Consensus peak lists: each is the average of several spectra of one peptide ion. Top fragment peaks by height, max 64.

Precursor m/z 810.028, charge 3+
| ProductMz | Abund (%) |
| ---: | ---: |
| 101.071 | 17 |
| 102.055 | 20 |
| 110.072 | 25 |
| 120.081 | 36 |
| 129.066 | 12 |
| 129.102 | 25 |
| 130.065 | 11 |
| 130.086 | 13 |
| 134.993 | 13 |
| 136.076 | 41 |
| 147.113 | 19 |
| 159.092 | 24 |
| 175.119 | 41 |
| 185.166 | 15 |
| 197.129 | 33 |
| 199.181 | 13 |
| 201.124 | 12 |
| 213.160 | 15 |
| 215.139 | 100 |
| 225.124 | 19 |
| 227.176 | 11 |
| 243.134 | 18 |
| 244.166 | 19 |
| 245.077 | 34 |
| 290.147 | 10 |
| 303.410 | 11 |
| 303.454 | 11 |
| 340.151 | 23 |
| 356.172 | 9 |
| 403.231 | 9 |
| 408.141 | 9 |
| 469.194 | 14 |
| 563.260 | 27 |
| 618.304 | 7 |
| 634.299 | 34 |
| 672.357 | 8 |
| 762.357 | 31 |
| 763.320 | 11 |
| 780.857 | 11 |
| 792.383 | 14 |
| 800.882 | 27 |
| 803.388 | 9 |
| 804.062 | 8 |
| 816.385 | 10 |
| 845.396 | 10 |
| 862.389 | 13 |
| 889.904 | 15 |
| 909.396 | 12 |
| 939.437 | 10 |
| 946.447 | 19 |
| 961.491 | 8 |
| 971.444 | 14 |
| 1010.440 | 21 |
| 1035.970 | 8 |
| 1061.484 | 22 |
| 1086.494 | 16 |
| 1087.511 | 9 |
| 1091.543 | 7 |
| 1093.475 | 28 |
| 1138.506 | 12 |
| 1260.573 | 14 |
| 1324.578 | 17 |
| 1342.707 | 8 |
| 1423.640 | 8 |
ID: EIDEYFAHVWQTM[+15.9949]QAC[+57.0215]IDR
Posterior probability: 99%
Mods: oxidation on M13 and carbamidomethylation on C16; Monoisotopic mass: 2427.0624 Da; Bond coverage: 17 of 18
Peak annotations:
101.071 → Imm-Q
102.055 → a1
110.072 → Imm-H
120.081 → Imm-F
136.076 → Imm-Y
159.092 → Imm-W
175.119 → y1
215.139 → a2
225.124 → b2-H2O
243.134 → b2
245.077 → int. DE
290.147 → y2
340.151 → b3-H2O
356.172 → int. FAH
403.231 → y3
408.141 → int. DEY
469.194 → b4-H2O
563.260 → y4
634.299 → y5
762.357 → y6
780.857 → y12^2+
816.385 → y13^2+
845.396 → y7-CH4SO
889.904 → y14^2+
909.396 → y7
939.437 → y15-CH4SO^2+
946.447 → y8-CH4SO
971.444 → y15^2+
1010.440 → y8
1035.970 → y16^2+
1061.484 → y17-CH4SO^2+
1086.494 → b9-H2O
1087.511 → b9-H2O M+1
1093.475 → y17^2+
1138.506 → y9
1260.573 → y10-CH4SO
1324.578 → y10
1423.640 → y11

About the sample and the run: Sampled organism(s): Escherichia coli. Peptides were fragmented with HCD.